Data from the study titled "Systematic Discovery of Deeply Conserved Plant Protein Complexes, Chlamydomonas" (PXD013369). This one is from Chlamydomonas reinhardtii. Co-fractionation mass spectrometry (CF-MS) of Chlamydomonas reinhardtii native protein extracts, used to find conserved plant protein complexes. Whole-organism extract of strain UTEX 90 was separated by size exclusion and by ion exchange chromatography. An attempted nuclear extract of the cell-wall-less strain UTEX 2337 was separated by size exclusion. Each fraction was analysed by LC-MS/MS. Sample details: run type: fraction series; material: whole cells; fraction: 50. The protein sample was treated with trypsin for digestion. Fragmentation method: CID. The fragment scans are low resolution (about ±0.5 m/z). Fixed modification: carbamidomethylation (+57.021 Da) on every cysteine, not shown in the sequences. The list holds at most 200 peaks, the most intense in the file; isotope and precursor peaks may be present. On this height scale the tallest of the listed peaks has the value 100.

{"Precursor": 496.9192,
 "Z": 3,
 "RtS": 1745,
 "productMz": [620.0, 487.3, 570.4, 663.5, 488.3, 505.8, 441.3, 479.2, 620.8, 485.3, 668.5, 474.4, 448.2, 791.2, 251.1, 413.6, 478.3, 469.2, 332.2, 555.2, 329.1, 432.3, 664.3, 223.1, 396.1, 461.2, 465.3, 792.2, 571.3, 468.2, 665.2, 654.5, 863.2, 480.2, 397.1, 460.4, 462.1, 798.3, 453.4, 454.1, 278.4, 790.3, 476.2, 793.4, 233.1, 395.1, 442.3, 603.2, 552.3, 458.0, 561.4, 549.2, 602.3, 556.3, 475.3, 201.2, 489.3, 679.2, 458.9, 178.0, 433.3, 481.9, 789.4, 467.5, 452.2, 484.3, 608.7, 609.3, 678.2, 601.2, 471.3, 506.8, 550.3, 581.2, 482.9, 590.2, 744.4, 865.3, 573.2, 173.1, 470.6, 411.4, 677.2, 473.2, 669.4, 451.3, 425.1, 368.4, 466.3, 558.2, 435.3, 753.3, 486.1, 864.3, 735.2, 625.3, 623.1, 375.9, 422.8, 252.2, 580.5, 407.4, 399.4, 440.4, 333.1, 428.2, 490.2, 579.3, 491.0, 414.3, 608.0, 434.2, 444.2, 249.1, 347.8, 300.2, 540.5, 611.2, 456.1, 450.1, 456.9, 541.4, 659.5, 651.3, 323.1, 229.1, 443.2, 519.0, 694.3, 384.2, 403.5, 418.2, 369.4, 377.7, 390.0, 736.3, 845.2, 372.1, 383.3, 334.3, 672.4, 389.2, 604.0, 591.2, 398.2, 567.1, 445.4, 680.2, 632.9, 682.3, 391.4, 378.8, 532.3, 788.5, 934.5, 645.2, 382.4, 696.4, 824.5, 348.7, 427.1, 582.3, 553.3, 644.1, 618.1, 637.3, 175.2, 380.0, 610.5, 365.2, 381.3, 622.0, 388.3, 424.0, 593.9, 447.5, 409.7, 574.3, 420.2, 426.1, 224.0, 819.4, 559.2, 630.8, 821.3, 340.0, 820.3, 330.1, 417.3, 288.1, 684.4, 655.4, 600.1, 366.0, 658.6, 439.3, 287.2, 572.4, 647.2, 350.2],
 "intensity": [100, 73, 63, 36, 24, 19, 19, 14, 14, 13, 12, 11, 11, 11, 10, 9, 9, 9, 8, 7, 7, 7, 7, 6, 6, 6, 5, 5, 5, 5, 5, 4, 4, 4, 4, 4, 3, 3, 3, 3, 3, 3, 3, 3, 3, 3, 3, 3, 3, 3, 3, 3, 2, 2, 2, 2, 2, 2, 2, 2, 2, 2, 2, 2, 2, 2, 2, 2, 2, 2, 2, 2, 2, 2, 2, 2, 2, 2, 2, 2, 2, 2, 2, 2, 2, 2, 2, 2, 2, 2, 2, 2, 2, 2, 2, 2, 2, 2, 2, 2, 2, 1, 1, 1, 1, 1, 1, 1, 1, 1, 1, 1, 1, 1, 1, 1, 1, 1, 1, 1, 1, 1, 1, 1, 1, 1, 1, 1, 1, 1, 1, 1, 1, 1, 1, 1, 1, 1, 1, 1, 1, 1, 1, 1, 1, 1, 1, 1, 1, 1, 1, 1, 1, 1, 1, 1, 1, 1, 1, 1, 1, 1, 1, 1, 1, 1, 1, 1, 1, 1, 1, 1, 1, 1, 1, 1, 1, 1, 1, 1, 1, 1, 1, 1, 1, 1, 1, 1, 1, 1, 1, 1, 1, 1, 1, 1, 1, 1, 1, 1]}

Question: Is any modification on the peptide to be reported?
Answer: No, none to report.

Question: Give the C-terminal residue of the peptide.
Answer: It is arginine (R).

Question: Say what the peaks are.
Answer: 329.1 is y3 | 555.2 is y5 | 668.5 is y6 | 441.3 is y8²⁺ | 505.8 is y9²⁺ | 570.4 is y10²⁺ | 620.0 is y11²⁺ | 413.6 is y11³⁺ | 663.5 is y12²⁺ | 251.1 is b2 | 479.2 is b4 | 223.1 is a2 | 480.2 is b4 M+1 | 556.3 is y5 M+1 | 669.4 is y6 M+1

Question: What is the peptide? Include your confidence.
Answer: YSVEEGRLPEGPR
ID confidence: 0.99

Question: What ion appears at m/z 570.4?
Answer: m/z 570.4, ion y10²⁺, the last 10 residues (EEGRLPEGPR), charge 2+.

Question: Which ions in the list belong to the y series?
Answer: y3, y5, y6, y8, y9, y10, y11 and y12.